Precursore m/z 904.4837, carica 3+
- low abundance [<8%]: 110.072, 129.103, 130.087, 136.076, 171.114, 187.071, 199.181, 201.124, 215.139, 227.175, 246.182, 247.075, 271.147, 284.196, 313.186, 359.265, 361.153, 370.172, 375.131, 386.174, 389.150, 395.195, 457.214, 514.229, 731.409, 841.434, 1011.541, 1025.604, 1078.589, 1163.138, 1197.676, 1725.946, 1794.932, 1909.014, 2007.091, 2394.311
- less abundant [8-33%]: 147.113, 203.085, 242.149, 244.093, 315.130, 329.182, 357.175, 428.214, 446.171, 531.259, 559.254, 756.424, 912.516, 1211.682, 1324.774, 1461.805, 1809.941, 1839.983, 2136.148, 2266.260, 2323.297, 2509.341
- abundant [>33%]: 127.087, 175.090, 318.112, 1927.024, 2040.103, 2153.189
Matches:
#1 AMDAGIILSNTYHLWLRPGQDIVK (prob. 99%)
Modifications: none; Chemical formula: C123H195N33O34S; Calculated monoisotopic mass: 2710.4265 Da; Cleavages seen: 18 of 23; Protein's organism: Bacillus subtilis; Measured neutral mass: 2710.429 Da; Order not shown by the fragments: A1-M2, T11-Y12, P18-D21
Fragment assignments: 110.072: immonium H | 129.103: y1-H2O | 130.087: y1-NH3 | 136.076: immonium Y | 147.113: y1 | 171.114: int(GI) | 175.090: a2 | 187.071: int(DA) | 199.181: int(II-CO) | 201.124: int(LS) | 203.085: b2 | 227.175: int(II) | 242.149: int(AGI) | 244.093: int(QD) | 246.182: y2 | 247.075: int(MD) | 284.196: int(GII) | 318.112: b3 | 357.175: int(QDI) | 359.265: y3 | 361.153: a4 | 375.131: int(MDAG) | 389.150: b4 | 446.171: b5 | 531.259: a6 | 559.254: b6 | 731.409: y12++ | 756.424: y7 | 912.516: y8 | 1011.541: y17-H2O++ | 1025.604: y9 | 1197.676: y21++ | 1211.682: y10 | 1324.774: y11 | 1725.946: y14 | 1839.983: y15 | 1909.014: y16-H2O | 1927.024: y16 | 2040.103: y17 | 2136.148: y18-NH3 | 2153.189: y18 | 2266.260: y19 | 2323.297: y20 | 2394.311: y21 | 2509.341: y22

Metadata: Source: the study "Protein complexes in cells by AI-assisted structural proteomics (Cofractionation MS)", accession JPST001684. Sampled organism(s): Bacillus subtilis subsp. subtilis str. 168. Sample conditions: strain: 168. Protease for the digest: trypsin. Measured on Q Exactive.